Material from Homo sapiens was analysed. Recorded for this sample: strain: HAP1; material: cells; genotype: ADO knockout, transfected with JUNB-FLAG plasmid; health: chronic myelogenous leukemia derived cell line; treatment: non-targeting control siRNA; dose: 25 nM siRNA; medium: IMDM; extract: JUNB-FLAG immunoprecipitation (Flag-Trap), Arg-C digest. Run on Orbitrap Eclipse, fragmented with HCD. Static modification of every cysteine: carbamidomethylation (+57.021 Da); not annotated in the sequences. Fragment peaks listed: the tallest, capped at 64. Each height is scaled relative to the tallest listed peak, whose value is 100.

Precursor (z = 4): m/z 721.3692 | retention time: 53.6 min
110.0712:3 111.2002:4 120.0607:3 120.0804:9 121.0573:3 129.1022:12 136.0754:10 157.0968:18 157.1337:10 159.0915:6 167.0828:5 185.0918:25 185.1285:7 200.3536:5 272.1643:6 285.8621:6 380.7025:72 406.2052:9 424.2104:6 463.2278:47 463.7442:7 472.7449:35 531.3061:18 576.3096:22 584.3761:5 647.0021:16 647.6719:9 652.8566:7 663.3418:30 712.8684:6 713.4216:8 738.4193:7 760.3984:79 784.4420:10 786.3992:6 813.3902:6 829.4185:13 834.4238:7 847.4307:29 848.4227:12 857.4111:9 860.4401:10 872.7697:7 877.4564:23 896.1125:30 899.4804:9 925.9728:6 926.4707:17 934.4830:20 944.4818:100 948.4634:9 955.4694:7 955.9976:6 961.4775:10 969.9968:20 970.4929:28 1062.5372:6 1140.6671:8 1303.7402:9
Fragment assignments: 406.2052 (y4), 463.2278 (y5), 576.3096 (y6), 663.3418 (y7), 760.3984 (y8), 380.7025 (y8²⁺), 847.4307 (y9), 944.4818 (y10), 472.7449 (y10²⁺), 185.1285 (b2), 272.1643 (b3), 584.3761 (b6), 713.4216 (b7), 899.4804 (b9), 1140.6671 (b11), 1303.7402 (b12), 877.4564 (b16²⁺), 934.4830 (b17²⁺), 969.9968 (b18²⁺), 647.0021 (b18³⁺), 829.4185 (y9-H2O), 926.4707 (y10-H2O), 463.7442 (y10-H2O²⁺), 925.9728 (b17-NH3²⁺), 961.4775 (b18-NH3²⁺), 157.1337 (a2), 157.0968 (int. PS-CO), 167.0828 (int. PS-H2O), 185.0918 (int. PS), 120.0804 (imm F), 136.0754 (imm Y), 970.4929 (b18²⁺ 13C)
First choice: LASIKAEADKIYSFTDNAPSPSIGGSSR, probability 99%
Matched intensity: 77%
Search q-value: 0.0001
Source protein: Zinc finger protein 609 (ZNF609, O15014)
Taxon: Homo sapiens
Order taken from the database: L1-A2, I4-A6, A8-D9, K10-I11, S13-D16, G25-R28